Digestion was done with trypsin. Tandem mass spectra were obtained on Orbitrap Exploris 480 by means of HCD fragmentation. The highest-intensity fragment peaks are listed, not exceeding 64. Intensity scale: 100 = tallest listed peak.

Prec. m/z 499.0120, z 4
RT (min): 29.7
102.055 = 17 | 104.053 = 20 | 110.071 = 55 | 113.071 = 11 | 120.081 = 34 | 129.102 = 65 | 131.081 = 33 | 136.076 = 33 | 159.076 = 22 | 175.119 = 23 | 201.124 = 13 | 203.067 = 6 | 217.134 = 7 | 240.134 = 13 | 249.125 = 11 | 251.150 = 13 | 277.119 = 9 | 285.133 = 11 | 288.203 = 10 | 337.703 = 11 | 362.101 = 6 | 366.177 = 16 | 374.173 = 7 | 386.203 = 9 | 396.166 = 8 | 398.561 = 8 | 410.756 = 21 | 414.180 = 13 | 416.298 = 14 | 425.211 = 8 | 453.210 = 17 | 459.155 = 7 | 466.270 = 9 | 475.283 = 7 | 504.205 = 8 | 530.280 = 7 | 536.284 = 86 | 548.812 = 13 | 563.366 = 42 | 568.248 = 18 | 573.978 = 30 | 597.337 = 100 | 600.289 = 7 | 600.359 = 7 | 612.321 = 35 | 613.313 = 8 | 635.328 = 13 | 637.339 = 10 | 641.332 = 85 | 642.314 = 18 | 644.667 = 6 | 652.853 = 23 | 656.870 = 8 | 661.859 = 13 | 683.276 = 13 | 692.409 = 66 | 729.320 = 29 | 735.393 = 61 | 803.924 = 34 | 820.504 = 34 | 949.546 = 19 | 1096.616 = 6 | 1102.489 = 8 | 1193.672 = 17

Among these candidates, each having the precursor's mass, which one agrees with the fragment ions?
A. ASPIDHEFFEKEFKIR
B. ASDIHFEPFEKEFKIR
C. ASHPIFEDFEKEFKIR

Option B: ASDIHFEPFEKEFKIR. Ion matches (b and y): 14 for A, 21 for B and 14 for C.

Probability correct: 0.99
Annotation:
y9++: 597.337
y12+++: 536.284
y15+++: 641.332
y5+: 692.409
y11++: 735.393
H immonium: 110.071
y4+: 563.366
y14+++: 612.321
F immonium: 120.081
y6+: 820.504
y12++: 803.924
a2+: 131.081
y13+++: 573.978
y10-H2O++: 652.853
y1+: 175.119
b2+: 159.076
y6++: 410.756
y7+: 949.546
SDIH internal: 453.210
E immonium: 102.055
y9+: 1193.672
DIH internal: 366.177
y3+: 416.298
y10++: 661.859
HFE internal: 414.180
IH internal: 251.150
y8++: 548.812
HF internal: 285.133
y5-H2O++: 337.703
FE-CO internal: 249.125
y2+: 288.203
y7-H2O++: 466.270
FE internal: 277.119
y9+++: 398.561
HFE-H2O internal: 396.166
FEP internal: 374.173
y8+: 1096.616
SD internal: 203.067